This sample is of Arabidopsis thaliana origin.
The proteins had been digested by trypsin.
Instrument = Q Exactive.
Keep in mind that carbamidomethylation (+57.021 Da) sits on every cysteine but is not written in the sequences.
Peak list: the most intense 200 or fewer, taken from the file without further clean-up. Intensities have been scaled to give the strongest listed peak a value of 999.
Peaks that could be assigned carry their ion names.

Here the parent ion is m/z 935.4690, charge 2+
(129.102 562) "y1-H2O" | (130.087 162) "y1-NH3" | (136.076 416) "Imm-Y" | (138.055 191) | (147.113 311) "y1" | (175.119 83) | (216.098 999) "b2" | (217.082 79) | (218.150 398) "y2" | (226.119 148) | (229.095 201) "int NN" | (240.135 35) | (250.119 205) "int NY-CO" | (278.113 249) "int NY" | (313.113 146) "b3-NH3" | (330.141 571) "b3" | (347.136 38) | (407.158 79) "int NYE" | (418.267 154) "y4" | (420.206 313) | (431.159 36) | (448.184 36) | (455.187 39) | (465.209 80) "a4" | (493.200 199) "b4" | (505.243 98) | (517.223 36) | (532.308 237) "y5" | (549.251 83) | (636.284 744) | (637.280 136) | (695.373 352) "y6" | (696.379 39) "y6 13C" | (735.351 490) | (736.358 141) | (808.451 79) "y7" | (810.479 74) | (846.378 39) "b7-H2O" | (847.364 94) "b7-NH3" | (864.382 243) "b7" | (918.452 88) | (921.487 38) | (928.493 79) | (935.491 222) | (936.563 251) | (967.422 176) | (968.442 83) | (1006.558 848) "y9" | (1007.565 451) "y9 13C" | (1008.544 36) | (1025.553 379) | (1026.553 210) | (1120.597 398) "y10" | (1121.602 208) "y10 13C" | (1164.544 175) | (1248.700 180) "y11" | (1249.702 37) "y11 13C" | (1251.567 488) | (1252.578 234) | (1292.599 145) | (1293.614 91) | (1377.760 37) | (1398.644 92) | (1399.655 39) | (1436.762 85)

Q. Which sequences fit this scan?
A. TNNYEKNPTLYNSLAK
Probability correct: 99%
Further peaks fit a co-eluting peptide: AATNNFSSDNIVSESGEK, 2+, precursor 935.43. Ions: 420.206 y4, 549.251 y5, 636.284 y6, 735.351 y7, 1164.544 y11, 1251.567 y12, 1398.644 y13